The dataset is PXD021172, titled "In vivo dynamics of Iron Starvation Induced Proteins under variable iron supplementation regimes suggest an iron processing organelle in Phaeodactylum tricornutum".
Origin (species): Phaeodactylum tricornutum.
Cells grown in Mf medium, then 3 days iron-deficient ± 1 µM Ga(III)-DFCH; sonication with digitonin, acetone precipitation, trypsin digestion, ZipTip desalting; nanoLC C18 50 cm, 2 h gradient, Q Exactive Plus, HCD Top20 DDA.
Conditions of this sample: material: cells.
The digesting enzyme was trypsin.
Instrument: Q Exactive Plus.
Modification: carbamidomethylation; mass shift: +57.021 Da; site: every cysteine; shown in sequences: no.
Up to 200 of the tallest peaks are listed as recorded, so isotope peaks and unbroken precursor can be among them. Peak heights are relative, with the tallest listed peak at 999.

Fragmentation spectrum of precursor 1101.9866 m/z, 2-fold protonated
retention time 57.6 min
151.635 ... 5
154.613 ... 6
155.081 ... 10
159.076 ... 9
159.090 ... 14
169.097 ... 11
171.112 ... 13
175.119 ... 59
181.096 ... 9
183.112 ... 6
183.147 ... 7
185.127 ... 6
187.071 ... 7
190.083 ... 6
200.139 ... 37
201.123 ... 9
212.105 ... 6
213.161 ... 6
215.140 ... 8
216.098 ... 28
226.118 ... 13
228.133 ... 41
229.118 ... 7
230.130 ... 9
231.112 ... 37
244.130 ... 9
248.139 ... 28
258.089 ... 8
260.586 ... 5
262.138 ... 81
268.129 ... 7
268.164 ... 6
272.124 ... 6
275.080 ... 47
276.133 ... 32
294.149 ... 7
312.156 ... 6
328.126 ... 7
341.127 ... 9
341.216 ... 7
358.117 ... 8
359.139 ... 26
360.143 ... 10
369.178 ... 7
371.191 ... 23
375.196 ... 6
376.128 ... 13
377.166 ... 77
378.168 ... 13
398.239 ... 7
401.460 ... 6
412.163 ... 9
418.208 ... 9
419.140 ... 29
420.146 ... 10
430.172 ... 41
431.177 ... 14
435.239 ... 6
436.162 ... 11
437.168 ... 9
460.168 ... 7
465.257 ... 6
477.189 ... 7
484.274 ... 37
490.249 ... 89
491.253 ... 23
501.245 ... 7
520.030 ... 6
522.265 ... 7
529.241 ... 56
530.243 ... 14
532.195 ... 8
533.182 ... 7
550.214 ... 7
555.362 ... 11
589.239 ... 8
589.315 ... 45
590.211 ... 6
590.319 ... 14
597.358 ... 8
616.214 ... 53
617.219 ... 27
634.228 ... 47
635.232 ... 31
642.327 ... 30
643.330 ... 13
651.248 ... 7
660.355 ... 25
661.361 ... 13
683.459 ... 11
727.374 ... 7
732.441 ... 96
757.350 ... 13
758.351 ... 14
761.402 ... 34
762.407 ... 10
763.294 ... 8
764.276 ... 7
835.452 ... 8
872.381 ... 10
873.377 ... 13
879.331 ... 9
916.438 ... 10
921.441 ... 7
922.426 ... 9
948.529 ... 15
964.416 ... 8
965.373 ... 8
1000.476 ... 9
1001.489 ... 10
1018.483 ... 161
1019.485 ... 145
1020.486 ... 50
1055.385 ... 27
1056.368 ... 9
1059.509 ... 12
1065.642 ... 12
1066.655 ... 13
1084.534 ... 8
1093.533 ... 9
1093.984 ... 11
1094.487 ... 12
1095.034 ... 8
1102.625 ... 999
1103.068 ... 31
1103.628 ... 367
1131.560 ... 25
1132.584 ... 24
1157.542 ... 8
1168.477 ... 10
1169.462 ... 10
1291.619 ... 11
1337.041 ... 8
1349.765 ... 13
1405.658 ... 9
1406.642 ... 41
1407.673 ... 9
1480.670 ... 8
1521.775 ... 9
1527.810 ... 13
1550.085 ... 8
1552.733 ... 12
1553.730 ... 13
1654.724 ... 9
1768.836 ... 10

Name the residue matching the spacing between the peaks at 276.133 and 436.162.
Measured gap 160.029 versus residue mass 160.031: a match to cysteine (C) with carbamidomethylation.

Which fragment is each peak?
m/z 262.138: y2 +DK
m/z 377.166: y3 +D
m/z 490.249: y4 +I
m/z 589.315: y5 +V
m/z 660.355: y6 +A
m/z 761.402: y7 +T
m/z 921.441: y8 +C
m/z 1018.483: y9 +P
m/z 1131.560: y10 +L
m/z 1405.658: y12 +NC
m/z 964.416: y16++
m/z 276.133: b2 +QF
m/z 436.162: b3 +C
m/z 550.214: b4 +N
m/z 651.248: b5 +T
m/z 244.130: y2-H2O
m/z 1000.476: y9-H2O
m/z 419.140: b3-NH3
m/z 532.195: b4-H2O
m/z 533.182: b4-NH3
m/z 634.228: b5-NH3
m/z 248.139: a2
m/z 341.127: PCT-H2O internal
m/z 358.117: CNT-H2O internal
m/z 359.139: PCT internal
m/z 376.128: CNT internal
m/z 430.172: PCTA internal
m/z 529.241: PCTAV internal
m/z 642.327: PCTAVI internal
m/z 360.143: PCT internal isotope
m/z 378.168: y3 isotope
m/z 420.146: b3-NH3 isotope
m/z 431.177: PCTA internal isotope
m/z 491.253: y4 isotope
m/z 530.243: PCTAV internal isotope
m/z 590.319: y5 isotope
m/z 635.232: b5-NH3 isotope
m/z 643.330: PCTAVI internal isotope
m/z 661.361: y6 isotope
m/z 762.407: y7 isotope
m/z 1019.485: y9 isotope
m/z 1020.486: y9 2nd isotope

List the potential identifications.
QFCNTFNCLPCTAVIDDK
How sure: 0.99
Could also be: -

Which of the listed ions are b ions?
b2, b3, b4 and b5.